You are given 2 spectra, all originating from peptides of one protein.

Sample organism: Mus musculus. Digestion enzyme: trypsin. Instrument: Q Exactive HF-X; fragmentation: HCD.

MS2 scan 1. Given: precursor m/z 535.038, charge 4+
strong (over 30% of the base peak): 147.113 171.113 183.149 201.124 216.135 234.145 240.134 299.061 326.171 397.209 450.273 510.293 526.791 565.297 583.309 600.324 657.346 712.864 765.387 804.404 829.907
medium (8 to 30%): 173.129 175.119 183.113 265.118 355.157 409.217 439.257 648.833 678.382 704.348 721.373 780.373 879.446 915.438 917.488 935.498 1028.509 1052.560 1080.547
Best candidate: EKPIDLQNFGLRTDIYSK (99%)
Fragment matches:
y1	147.113
y2	234.145
y3	397.209
y4	510.293
y9 2+	526.791
y10 2+	600.324
y11 2+	657.346
y12 2+	721.373
b5	583.309
y2-H2O	216.135
y11-NH3 2+	648.833
y12-NH3 2+	712.864
b2-H2O	240.134
b4-H2O	450.273
b5-H2O	565.297
b6-H2O	678.382
internal GL	171.113
internal PID	326.171
internal PIDL	439.257

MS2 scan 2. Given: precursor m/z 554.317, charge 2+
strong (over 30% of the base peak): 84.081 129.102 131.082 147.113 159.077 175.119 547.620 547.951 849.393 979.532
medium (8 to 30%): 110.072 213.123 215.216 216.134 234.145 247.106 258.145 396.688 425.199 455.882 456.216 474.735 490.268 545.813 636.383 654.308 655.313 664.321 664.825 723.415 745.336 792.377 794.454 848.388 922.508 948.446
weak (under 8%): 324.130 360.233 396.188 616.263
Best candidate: KGQASLYGKR (99%)
Fragment matches:
y1	175.119
y3	360.233
y5	636.383
y6	723.415
y7	794.454
y8	922.508
y9	979.532
y9 2+	490.268
K-NH3 immonium	84.081

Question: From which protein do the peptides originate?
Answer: SWI/SNF complex subunit SMARCC1 (Smarcc1, P97496).

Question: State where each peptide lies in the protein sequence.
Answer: KGQASLYGKR (345-354), EKPIDLQNFGLRTDIYSK (590-607).

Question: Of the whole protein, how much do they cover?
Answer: Together they cover 28 out of 1104 residues (3%).